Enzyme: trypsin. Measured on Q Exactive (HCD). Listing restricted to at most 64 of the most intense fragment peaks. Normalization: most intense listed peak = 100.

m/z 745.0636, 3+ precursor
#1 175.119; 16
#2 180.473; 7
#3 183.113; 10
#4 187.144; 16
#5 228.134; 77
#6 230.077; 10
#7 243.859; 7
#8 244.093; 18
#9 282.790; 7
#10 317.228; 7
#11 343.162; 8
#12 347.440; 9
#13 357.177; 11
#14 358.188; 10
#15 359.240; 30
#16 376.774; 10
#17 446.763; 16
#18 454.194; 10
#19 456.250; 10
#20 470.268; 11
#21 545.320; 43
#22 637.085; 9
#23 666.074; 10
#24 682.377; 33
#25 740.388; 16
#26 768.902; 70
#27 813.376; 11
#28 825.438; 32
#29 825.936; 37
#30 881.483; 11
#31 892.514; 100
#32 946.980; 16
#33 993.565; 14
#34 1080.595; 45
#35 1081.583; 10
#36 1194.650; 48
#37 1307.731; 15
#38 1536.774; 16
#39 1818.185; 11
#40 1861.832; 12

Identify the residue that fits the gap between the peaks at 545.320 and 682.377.
The gap is 137.057, which matches histidine (H), residue mass 137.059.

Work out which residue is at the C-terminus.
The residue is arginine (R).

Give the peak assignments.
y1 +R at 175.12, y3 +AI at 359.24, y4 +W at 545.32, y5 +H at 682.38, y7 +PL at 892.51, y7(2+) at 446.76, y8 +T at 993.57, y9 +S at 1080.60, y10 +N at 1194.65, y11 +L at 1307.73, y13(2+) +GD at 740.39, y14 +G at 1536.77, y14(2+) at 768.90, y15(2+) +L at 825.44, y17(2+) +DQ at 946.98, b3 +GAV at 228.13, b5 +ID at 456.25, int. GGD at 230.08, int. DQ at 244.09, int. DLN at 343.16, int. IDQ at 357.18, y15(2+) M+1 at 825.94

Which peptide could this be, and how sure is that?
  GAVIDQLGGDLNSTPLHWAIR, probability 99%

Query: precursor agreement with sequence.
Since the calculated m/z is 745.0623, the error works out to +1.7 ppm.

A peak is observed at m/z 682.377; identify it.
For m/z 682.377, the assignment is y5: the last 5 residues (HWAIR), charge 1+.

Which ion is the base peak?
Ion y7 is the peak at m/z 892.514: the last 7 residues (PLHWAIR), charge 1+.

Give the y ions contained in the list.
y1, y3, y4, y5, y7, y8, y9, y10, y11, y13, y14, y15 and y17.